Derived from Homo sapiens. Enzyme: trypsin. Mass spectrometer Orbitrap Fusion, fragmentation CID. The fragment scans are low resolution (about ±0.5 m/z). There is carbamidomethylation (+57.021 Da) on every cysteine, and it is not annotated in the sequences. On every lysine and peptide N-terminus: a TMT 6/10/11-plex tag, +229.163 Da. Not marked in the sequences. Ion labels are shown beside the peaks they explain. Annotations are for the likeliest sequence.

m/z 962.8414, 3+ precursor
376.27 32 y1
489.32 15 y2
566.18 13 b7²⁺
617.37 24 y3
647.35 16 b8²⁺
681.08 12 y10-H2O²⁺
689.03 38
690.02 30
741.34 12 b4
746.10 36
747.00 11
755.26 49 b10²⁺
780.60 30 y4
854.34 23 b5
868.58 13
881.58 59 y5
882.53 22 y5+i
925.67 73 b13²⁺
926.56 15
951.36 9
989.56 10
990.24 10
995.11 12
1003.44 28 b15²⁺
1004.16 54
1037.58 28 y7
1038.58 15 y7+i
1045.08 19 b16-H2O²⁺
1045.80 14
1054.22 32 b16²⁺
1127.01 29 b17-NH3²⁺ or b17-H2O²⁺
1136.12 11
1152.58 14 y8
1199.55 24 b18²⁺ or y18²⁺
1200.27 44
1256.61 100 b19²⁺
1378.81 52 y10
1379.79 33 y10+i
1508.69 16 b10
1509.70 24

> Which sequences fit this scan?
* FINHIFEYTNPEDGVTYQIK (very strong, 99%)

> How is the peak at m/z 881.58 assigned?
The signal at m/z 881.58 is annotated y5: the last 5 residues (TYQIK), charge 1+.

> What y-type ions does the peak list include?
y1, y2, y3, y4, y5, y7, y8 and y10.